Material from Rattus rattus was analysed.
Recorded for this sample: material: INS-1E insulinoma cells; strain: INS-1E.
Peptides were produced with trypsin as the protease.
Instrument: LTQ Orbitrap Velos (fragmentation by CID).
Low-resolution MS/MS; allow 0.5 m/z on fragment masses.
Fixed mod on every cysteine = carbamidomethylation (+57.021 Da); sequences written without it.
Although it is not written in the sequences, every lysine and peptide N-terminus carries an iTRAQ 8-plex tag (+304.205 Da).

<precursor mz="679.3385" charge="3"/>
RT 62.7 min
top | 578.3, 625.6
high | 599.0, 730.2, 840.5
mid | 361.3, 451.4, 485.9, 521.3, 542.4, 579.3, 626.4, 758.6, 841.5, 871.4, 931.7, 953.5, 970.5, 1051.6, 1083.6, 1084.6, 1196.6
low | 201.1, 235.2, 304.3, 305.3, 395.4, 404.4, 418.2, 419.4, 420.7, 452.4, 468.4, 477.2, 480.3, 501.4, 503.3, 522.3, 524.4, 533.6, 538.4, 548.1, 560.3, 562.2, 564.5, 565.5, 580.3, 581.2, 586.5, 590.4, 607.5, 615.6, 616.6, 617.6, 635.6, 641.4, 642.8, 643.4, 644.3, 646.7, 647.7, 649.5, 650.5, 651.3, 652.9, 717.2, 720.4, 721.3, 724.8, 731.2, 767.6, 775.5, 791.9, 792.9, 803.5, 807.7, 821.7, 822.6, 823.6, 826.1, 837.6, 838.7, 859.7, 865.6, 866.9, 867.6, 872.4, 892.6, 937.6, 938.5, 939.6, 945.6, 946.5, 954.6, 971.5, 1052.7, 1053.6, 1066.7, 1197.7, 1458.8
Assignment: YSNSDVIIYVGCGER
Certainty: 99%
Also possible: none found
Calculated monoisotopic mass: 2034.9987 Da | Intensity explained: 58% | From protein: V-type proton ATPase catalytic subunit A (Atp6v1a, A0A1W2Q641)
Identified fragments:
- 304.3: y2
- 361.3: y3
- 521.3: y4
- 578.3: y5
- 840.5: y7
- 420.7: y7²⁺
- 953.5: y8
- 1066.7: y9
- 468.4: b1
- 871.4: b5
- 970.5: b6
- 1083.6: b7
- 542.4: b7²⁺
- 1196.6: b8
- 599.0: b8²⁺
- 730.2: b10²⁺
- 758.6: b11²⁺
- 838.7: b12²⁺
- 931.7: b14²⁺
- 503.3: y4-H2O
- 560.3: y5-H2O
- 522.3: y4 M+1
- 579.3: y5 M+1
- 841.5: y7 M+1
- 872.4: b5 M+1
- 954.6: y8 M+1
- 971.5: b6 M+1
- 1084.6: b7 M+1
- 1197.7: b8 M+1